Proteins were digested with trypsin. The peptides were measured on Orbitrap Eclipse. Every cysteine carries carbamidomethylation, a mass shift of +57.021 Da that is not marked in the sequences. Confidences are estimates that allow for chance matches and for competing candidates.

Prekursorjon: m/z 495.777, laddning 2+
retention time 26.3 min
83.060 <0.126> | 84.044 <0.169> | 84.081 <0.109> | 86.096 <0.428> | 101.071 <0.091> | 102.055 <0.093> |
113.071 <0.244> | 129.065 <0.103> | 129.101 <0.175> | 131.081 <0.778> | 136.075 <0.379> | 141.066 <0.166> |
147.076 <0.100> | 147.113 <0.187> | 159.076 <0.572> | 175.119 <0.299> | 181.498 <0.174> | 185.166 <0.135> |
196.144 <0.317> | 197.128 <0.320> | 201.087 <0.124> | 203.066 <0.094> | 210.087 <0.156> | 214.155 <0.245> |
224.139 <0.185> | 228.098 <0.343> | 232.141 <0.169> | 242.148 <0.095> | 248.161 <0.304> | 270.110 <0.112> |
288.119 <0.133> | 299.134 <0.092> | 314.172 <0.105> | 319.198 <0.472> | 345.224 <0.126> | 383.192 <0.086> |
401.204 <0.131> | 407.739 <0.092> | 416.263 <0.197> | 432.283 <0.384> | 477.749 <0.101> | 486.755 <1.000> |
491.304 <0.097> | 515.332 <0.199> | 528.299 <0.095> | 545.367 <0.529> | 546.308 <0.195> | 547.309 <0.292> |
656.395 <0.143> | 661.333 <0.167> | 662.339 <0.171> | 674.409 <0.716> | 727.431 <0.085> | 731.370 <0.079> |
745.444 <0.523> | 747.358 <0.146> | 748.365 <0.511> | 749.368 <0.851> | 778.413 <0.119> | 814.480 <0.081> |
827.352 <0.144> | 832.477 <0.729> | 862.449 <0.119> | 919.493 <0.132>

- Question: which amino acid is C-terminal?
  K, lysine.

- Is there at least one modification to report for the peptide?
  Modifications to report: none.

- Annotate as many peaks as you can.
  y1 = 147.113, y2 = 248.161, y3 = 319.198, y4 = 432.283, y5 = 545.367, y6 = 674.409, y7 = 745.444, y8 = 832.477, b2 = 159.076, y1-H2O = 129.101, y6-H2O = 656.395, y7-H2O = 727.431, y8-H2O 2+ = 407.739, b2-H2O = 141.066, b3-H2O = 228.098, b4-H2O = 299.134, a2 = 131.081, int. AE = 201.087, int. SAE-H2O = 270.110, int. SAE = 288.119, int. AEL = 314.172, int. SAEL = 401.204, imm(E-H2O) = 84.044, imm(K-NH3) = 84.081, imm(L/I) = 86.096, imm(E) = 102.055

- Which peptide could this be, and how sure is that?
  1. ASSAELLATK [very strong, 99%]